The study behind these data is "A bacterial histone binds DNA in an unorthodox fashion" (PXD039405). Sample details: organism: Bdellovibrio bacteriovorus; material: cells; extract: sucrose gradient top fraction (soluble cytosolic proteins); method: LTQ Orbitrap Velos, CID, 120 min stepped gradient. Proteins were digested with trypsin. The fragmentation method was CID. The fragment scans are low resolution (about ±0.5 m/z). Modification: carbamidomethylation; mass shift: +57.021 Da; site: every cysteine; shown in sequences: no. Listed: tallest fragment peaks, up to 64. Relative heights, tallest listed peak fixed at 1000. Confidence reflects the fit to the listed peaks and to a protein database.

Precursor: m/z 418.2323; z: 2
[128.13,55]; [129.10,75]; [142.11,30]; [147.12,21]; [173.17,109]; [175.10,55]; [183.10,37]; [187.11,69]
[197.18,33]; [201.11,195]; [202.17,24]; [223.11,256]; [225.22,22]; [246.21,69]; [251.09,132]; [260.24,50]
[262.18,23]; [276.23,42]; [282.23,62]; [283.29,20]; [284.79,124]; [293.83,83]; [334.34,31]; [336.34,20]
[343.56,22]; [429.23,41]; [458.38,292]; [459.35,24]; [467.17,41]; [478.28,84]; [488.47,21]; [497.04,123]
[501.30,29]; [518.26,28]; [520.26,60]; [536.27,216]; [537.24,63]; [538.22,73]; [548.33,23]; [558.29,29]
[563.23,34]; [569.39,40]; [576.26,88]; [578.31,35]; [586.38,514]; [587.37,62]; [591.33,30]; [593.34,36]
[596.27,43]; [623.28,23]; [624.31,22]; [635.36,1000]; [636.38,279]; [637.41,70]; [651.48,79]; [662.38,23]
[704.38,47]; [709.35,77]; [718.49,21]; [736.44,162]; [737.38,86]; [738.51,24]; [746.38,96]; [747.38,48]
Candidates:
1. VTVEM[Oxidation]LK - 99%
PTMs: oxidation on M5 | Calculated mass: 834.4521 Da | Backbone bonds with an ion: 6 of 6 | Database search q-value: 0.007 | Organism: Bdellovibrio bacteriovorus | Order taken from the database: none
Ion assignments: y1 = 147.12; y2 = 260.24; y4 = 536.27; y5 = 635.36; y6 = 736.44; b2 = 201.11; b4 = 429.23; b5 = 576.26; y1-H2O = 129.10; y4-H2O = 518.26; b2-H2O = 183.10; b3-H2O = 282.23; b5-H2O = 558.29; a2 = 173.17; y4 13C = 537.24; y5 13C = 636.38; y6 13C = 737.38